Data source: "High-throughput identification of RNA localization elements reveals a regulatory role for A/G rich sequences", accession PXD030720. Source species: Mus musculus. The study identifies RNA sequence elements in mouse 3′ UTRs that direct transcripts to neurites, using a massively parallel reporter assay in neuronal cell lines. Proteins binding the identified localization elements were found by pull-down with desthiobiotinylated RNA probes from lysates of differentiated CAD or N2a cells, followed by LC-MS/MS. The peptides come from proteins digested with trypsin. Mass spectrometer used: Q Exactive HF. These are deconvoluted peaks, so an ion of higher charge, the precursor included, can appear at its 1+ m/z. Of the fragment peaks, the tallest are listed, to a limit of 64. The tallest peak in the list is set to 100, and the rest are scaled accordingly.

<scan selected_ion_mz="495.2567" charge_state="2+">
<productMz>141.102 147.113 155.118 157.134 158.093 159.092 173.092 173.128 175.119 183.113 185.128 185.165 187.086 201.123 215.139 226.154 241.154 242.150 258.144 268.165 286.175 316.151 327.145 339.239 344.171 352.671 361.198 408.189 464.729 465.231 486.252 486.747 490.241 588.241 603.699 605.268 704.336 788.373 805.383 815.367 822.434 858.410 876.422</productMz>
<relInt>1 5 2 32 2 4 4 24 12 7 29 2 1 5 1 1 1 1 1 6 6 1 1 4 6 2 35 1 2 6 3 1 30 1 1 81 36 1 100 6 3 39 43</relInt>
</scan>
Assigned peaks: [(157.134, "a2"), (158.093, "y1-NH3"), (159.092, "immonium W"), (173.092, "internal AT"), (173.128, "internal TV-CO"), (175.119, "y1"), (183.113, "internal TV-H2O"), (185.128, "b2"), (201.123, "internal TV"), (268.165, "b3-H2O"), (286.175, "b3"), (316.151, "internal TVD"), (344.171, "y2-NH3"), (352.671, "y5^2"), (361.198, "y2"), (486.252, "precursor-H2O^2"), (486.747, "precursor-NH3^2"), (490.241, "y3"), (588.241, "y4-NH3"), (605.268, "y4"), (704.336, "y5"), (805.383, "y6"), (858.410, "y7-H2O"), (876.422, "y7")]
Candidate sequences:
1) LATVDEWR	very strong, 99%
Elemental formula: C44H68N12O14; Mass error: +1.1 ppm; Bonds covered: 7 of 7; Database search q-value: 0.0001; Protein: N-acylneuraminate cytidylyltransferase (Cmas, Q99KK2); Residues: 349-356; Species: Mus musculus; Neutral mass: 988.499 Da